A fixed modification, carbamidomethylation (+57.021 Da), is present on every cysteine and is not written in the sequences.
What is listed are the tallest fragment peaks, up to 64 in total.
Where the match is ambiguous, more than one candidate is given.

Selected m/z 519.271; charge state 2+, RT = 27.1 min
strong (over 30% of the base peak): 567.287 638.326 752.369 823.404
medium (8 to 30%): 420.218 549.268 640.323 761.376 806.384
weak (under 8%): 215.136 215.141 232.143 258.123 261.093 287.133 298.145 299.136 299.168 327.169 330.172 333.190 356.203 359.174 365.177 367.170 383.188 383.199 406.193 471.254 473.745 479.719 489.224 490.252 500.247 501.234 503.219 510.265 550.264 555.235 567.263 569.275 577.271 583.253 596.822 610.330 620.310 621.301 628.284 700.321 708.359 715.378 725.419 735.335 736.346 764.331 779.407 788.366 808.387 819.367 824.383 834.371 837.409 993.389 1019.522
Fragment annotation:
m/z 232.143: y2
m/z 333.190: y3
m/z 420.218: y4
m/z 567.287: y5
m/z 638.326: y6
m/z 752.369: y7
m/z 823.404: y8
m/z 215.141: b2
m/z 471.254: b5
m/z 549.268: y5-H2O
m/z 550.264: y5-NH3
m/z 620.310: y6-H2O
m/z 621.301: y6-NH3
m/z 735.335: y7-NH3
m/z 806.384: y8-NH3
m/z 383.188: b4-NH3
m/z 510.265: prec-H2O 2+
Best match: TLANAFSTGR (high, 99%)
Chemical formula: C44H72N14O15
Calculated mass: 1036.5302 Da
Matched intensity: 69%
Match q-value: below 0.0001
From protein: DNA polymerase III subunit gamma/tau (dnaX, A0A0H3C6E2)
Protein positions: 80-89
Measured neutral mass: 1036.527 Da
Residues the ladder does not order: T1-L2, G9-R10

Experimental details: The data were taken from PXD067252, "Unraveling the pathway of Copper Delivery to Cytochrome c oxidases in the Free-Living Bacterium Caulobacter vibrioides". This one is from Caulobacter vibrioides NA1000. The sample: strain: NA1000; material: whole cells. The peptides result from digestion with trypsin. Run on timsTOF Pro.